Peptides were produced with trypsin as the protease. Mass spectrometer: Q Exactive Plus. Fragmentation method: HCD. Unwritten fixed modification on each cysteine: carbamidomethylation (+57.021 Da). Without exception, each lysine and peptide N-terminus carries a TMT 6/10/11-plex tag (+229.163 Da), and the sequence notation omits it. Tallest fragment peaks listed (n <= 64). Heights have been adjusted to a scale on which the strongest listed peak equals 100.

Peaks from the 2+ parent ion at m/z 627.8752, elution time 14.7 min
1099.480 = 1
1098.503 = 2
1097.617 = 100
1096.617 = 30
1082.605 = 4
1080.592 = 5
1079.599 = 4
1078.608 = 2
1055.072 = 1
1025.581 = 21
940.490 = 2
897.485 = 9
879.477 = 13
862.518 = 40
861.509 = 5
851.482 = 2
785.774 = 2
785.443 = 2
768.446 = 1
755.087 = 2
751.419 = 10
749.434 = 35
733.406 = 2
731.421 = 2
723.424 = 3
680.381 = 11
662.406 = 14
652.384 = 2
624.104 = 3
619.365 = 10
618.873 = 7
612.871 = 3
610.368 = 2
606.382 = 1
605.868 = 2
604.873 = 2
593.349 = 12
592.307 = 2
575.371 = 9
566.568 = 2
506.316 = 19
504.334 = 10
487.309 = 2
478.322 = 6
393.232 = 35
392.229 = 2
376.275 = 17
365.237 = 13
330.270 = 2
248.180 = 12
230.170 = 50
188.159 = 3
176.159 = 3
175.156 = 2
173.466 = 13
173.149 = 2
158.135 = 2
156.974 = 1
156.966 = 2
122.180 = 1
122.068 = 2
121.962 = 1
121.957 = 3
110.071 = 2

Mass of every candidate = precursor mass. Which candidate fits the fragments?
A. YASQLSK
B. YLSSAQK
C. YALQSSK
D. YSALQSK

Choice B (YLSSAQK).

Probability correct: 99%
Fragment matches: 230.170: tag ion; 365.237: a1; 376.275: y1; 393.232: b1; 478.322: a2; 487.309: y2-NH3; 504.334: y2; 506.316: b2; 575.371: y3; 593.349: b3; 618.873: precursor-H2O²⁺; 619.365: precursor-NH3²⁺; 652.384: a4; 662.406: y4; 680.381: b4; 723.424: a5; 731.421: y5-H2O; 733.406: b5-H2O; 749.434: y5; 751.419: b5; 851.482: a6; 862.518: y6; 879.477: b6